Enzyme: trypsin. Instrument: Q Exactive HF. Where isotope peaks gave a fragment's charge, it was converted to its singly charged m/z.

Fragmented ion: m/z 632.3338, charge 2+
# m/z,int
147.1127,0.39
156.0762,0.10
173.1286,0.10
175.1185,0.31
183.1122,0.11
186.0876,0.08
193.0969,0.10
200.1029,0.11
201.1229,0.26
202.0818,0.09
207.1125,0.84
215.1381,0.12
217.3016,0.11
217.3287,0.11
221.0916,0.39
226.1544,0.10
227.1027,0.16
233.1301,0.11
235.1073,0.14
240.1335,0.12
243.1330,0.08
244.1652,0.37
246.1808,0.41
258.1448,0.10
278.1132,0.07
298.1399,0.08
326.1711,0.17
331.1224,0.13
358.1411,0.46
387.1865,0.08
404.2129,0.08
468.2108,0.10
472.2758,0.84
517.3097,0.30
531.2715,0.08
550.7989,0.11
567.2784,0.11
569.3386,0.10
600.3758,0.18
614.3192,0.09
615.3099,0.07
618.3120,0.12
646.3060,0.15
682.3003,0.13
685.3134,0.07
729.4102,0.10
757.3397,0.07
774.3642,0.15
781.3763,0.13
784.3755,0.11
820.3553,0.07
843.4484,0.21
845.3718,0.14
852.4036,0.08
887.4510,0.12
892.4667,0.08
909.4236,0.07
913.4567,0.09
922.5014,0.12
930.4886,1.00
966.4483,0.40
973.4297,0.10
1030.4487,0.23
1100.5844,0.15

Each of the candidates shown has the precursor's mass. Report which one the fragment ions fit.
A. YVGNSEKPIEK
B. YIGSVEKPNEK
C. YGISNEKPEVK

The answer is YGISNEKPEVK, option C.

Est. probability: 0.99
Assignments: y1 at 147.1127; y2 at 246.1808; y4 at 472.2758; y5 at 600.3758; y6 at 729.4102; y7 at 843.4484; y8 at 930.4886; y10 at 1100.5844; y10++ at 550.7989; b2 at 221.0916; y8-NH3 at 913.4567; a2 at 193.0969; internal GIS-H2O at 240.1335; internal GIS at 258.1448; internal PEV at 326.1711; internal SNE at 331.1224